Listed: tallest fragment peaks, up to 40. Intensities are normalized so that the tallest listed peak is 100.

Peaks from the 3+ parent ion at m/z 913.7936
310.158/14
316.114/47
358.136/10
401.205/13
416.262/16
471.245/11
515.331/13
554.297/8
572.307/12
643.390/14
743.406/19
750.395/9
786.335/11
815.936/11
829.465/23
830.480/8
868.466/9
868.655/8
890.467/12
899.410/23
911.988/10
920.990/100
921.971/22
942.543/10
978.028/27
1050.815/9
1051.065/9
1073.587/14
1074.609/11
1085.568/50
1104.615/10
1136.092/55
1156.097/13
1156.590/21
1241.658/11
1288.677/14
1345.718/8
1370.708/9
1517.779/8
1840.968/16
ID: AEDIPEMIPTK(bio)SQMLWQVAIGR [moderate]
Assignments: 316.114 is b3; 416.262 is y4; 515.331 is y5; 643.390 is y6; 786.335 is b7; 829.465 is y7; 899.410 is b8; 911.988 is y14-H2O++; 920.990 is y14++; 942.543 is y8; 1073.587 is y9; 1156.097 is y18++; 1156.590 is y18++ M+1; 1288.677 is y11; 1840.968 is y14

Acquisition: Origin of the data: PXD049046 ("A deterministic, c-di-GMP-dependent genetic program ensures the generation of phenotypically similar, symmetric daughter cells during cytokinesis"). Biological source: Myxococcus xanthus. Sample details: material: cells; treatment: biotin 100 µM and cephalexin 35 µg/ml; time: 4 h; medium: 1% CTT liquid medium; extract: streptavidin enrichment of biotinylated proteins, on-bead tryptic digest. Protease used: trypsin. Acquisition: HCD on Orbitrap Exploris 480.